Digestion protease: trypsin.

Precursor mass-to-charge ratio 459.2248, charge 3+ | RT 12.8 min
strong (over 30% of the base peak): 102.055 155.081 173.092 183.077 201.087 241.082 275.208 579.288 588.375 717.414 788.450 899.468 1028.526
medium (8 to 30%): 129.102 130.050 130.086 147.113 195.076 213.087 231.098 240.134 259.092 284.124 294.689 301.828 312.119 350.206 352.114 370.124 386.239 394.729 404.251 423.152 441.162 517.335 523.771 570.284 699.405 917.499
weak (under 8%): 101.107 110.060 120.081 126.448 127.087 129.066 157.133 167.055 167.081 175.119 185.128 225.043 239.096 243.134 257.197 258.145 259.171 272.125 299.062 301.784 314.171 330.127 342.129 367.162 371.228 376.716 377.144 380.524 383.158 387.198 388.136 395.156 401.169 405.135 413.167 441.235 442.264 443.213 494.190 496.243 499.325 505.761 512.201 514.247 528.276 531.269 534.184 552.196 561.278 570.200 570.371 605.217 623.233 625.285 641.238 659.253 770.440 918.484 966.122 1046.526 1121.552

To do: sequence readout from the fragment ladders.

The neutral mass of the precursor (m/z 459.2248, 3+) is 1374.653 Da.

Reading the y ions from the C-terminus, with water plus a proton (19.018) as the start:
y1 147.113: +128.095 = K
y2 275.208: +128.095 = K
y3 404.251: +129.043 = E
y4 517.335: +113.084 = L/I
y5 588.375: +71.040 = A
y6 717.414: +129.039 = E
y7 788.450: +71.036 = A
y8 917.499: +129.049 = E
y9 1046.526: +129.027 = E
From the last y ion up to MH+: 329.13 = a gap, not read here

b series read N-terminus first; origin at a proton (1.007):
b2 201.087: +200.080 = a gap, perhaps A + E
b3 330.127: +129.040 = E
b ion 659.253: +329.126 = a gap, not read here

What the steps support is [200.080]EEEAEALEKK; they leave the rest open. Read L as L or I.

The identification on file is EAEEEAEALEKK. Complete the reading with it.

200.080: EA, 200.080 by calculation
Its calculated mass is 1374.651 Da, and the precursor gives 1374.653.

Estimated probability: 99%
Annotated peaks:
101.107	imm(K)
102.055	a1+
129.102	y1-H2O+
130.086	y1-NH3+
147.113	y1+
157.133	internal AL-CO
173.092	a2+
183.077	b2-H2O+
185.128	internal AL
201.087	b2+
231.098	internal EE-CO
240.134	internal EK-H2O
241.082	internal EE-H2O
243.134	internal LE
257.197	y2-H2O+
258.145	internal EK
259.092	internal EE
259.171	y4++
272.125	internal AEA
275.208	y2+
294.689	y5++
312.119	b3-H2O+
314.171	internal EAL
330.127	b3+
350.206	y6-H2O++
370.124	internal EEE-H2O
371.228	internal LEK
386.239	y3-H2O+
388.136	internal EEE
394.729	y7++
401.169	internal EAEA
404.251	y3+
441.162	b4-H2O+
442.264	internal ALEK
443.213	internal EALE
499.325	y4-H2O+
517.335	y4+
523.771	y9++
570.200	b5-H2O+
579.288	y10-H2O++
588.375	y5+
641.238	b6-H2O+
659.253	b6+
699.405	y6-H2O+
717.414	y6+
770.440	y7-H2O+
788.450	y7+
917.499	y8+
1028.526	y9-H2O+
1046.526	y9+